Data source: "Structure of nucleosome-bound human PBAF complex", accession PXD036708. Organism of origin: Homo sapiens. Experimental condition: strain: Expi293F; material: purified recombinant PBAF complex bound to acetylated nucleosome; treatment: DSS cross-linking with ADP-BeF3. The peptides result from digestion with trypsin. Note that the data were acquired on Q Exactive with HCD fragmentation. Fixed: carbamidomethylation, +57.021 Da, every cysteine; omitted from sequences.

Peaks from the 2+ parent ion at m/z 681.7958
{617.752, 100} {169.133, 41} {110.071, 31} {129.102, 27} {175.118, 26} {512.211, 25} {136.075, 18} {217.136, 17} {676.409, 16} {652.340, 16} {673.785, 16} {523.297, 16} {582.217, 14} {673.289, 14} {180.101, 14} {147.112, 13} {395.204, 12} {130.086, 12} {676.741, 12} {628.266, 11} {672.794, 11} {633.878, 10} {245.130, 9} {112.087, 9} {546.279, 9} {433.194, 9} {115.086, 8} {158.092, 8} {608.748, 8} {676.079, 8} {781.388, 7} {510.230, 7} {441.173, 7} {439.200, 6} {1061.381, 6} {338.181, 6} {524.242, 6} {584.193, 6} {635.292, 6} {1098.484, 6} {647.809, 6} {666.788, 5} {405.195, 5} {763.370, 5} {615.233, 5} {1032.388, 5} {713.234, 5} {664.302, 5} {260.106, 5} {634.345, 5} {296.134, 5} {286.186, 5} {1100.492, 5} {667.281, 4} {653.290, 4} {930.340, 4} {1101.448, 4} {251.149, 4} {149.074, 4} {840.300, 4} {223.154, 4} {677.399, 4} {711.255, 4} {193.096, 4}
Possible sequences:
1. LMAEDEEGYRK and a sodium ion in place of a proton (+21.982 Da), position not fixed by the fragments	highly likely
Fragment ions: y1 +K = 147.11; y4 +GYR = 523.30; y5 +E = 652.34; y6 +E = 781.39; b2 +LM = 245.13; b5 +AE(na)D = 582.22; b6 +E = 711.26; b7 +E = 840.30; b10++ +GYR = 608.75; y1-H2O = 129.10; y1-NH3 = 130.09; y2-NH3 = 286.19; y6-H2O = 763.37; y9-NH3 = 1101.45; a2 = 217.14; precursor-H2O++ = 672.79; precursor-NH3++ = 673.29; imm(R-NH3) = 112.09; imm(Y) = 136.08; precursor-NH3++ 13C = 673.79